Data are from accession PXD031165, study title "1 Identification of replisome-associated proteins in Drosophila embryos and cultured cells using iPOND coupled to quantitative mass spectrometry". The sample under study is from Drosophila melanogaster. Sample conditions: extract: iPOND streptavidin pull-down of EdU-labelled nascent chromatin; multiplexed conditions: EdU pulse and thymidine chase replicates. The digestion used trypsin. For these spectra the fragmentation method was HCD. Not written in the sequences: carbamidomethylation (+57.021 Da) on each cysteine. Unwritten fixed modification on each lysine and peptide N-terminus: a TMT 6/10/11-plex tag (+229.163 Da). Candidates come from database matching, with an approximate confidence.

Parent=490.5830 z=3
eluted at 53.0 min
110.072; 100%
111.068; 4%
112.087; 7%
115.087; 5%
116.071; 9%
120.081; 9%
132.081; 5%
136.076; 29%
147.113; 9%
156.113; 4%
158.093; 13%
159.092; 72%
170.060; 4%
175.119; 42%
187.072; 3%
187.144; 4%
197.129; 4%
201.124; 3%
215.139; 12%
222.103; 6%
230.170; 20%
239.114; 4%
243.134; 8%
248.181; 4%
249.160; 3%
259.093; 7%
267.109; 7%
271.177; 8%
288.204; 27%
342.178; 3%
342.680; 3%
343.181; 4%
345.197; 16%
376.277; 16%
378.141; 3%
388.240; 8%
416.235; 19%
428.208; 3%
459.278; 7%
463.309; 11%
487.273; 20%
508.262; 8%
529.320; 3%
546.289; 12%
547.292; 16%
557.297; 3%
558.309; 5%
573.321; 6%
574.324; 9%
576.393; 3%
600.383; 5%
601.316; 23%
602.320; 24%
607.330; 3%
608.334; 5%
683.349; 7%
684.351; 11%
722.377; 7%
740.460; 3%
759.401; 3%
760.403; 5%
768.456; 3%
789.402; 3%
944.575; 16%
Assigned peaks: 175.119 = y1, 288.204 = y2, 546.289 = y4, 683.349 = y5, 342.178 = y5^2+, 345.197 = b1, 416.235 = b2, 487.273 = b3, 601.316 = b4, 158.093 = y1-NH3, 271.177 = y2-NH3, 388.240 = a2, 459.278 = a3, 573.321 = a4, 215.139 = EI-CO internal, 239.114 = HE-CO internal, 243.134 = EI internal, 259.093 = EE internal, 267.109 = HE internal, 110.072 = imm(H), 112.087 = imm(R-NH3), 159.092 = imm(W), 230.170 = intact tag
Proposed peptide: DAANWHEEIR [99%]
Theoretical neutral mass: 1468.7262 Da; Error: +0.7 ppm; Matched intensity: 61%; Bonds covered: 8 of 9; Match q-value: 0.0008; Stretches of unproven order: none